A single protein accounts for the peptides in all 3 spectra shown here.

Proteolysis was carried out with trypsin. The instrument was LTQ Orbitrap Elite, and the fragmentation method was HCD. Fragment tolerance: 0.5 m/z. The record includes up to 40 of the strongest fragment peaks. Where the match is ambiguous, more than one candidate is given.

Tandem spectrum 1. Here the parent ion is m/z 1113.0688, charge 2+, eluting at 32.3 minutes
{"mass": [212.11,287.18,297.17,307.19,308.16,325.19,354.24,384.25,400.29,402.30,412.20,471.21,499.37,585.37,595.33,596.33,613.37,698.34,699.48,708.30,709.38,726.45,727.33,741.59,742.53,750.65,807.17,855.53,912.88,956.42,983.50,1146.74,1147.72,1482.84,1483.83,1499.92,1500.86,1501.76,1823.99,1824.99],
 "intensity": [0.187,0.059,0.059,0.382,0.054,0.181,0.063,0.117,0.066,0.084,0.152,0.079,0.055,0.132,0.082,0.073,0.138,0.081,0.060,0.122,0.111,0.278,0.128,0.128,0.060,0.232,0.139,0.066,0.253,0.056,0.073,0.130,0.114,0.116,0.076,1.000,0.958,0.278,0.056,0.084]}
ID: SGGISPNIPQQYQNGVNAGPVK
Confidence: near certain, 99%
Alternative assignments: none
Peak identities: a4+ (287.18); b4-H2O+ (297.17); y3-H2O+ (325.19); b5-H2O+ (384.25); y4+ (400.29); b5+ (402.30); b6+ (499.37); y6+ or a7+ (585.37); b7-H2O+ (595.33); b7+ (613.37); a8+ (698.34); b8-H2O+ (708.30); b8+ (726.45); b8+ 13C (727.33); y8+ (741.59); y8+ 13C (742.53); y14++ (750.65); y15++ (807.17); y9+ (855.53); y17++ (912.88); y18++ (956.42); y10+ (983.50); y11+ (1146.74); y11+ 13C (1147.72); y14-NH3+ (1482.84); y14-NH3+ 13C (1483.83); y14+ (1499.92); y14+ 13C (1500.86); y17+ (1823.99)

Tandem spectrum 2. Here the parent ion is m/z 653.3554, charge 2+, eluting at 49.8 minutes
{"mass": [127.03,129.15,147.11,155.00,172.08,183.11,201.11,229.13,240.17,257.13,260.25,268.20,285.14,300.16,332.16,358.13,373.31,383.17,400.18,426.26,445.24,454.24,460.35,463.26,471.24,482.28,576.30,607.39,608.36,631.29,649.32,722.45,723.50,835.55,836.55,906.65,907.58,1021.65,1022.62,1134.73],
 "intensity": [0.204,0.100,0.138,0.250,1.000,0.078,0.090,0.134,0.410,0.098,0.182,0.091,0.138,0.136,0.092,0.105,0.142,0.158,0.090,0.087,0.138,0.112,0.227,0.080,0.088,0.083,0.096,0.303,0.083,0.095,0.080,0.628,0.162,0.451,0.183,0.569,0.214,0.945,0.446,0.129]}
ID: GNIDAIDFSLLK
Confidence: near certain, 99%
Alternative assignments: none
Peak identities: y1-H2O+ (129.15); y1+ (147.11); b2-NH3+ (155.00); b2+ (172.08); a3+ (257.13); y2+ (260.25); b3-NH3+ (268.20); b3+ (285.14); y3+ (373.31); b4-NH3+ (383.17); b4+ (400.18); b5-NH3+ (454.24); y4+ (460.35); b5+ (471.24); y5+ (607.39); y5+ 13C (608.36); y6+ (722.45); y6+ 13C (723.50); y7+ (835.55); y7+ 13C (836.55); y8+ (906.65); y8+ 13C (907.58); y9+ (1021.65); y9+ 13C (1022.62); y10+ (1134.73)

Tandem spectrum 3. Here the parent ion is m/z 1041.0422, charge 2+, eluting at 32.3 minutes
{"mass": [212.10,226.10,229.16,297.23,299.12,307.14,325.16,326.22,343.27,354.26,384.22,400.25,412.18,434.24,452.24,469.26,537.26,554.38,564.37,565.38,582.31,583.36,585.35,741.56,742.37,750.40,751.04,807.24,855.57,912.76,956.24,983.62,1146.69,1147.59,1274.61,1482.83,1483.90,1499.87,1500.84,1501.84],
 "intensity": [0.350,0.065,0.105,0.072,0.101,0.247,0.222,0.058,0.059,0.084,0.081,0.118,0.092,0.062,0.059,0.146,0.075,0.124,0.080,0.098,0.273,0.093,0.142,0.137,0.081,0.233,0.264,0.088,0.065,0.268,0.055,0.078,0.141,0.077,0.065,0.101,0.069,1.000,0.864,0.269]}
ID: GISPNIPQQYQNGVNAGPVK
Confidence: near certain, 99%
Alternative assignments: none
Peak identities: y2-NH3+ (229.16); y3-H2O+ (325.16); y3+ (343.27); y4+ (400.25); b5-NH3+ (452.24); b5+ (469.26); a6+ (554.38); b6-H2O+ (564.37); b6-NH3+ (565.38); b6+ (582.31); b6+ 13C (583.36); y6+ (585.35); y8+ (741.56); y8+ 13C (742.37); y14++ (750.40); y15++ or b8+ (807.24); y9+ (855.57); y17++ (912.76); y18++ (956.24); y10+ (983.62); y11+ (1146.69); y11+ 13C (1147.59); y12+ (1274.61); y14-NH3+ (1482.83); y14-NH3+ 13C (1483.90); y14+ (1499.87); y14+ 13C (1500.84)

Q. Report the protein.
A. cellulase (Ccel_1060, B8I9G0, Ruminiclostridium cellulolyticum).

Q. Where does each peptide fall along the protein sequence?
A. SGGISPNIPQQYQNGVNAGPVK (80-101), GISPNIPQQYQNGVNAGPVK (82-101), GNIDAIDFSLLK (240-251).

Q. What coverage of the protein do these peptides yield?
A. 34 of 295 amino acid residues (12%).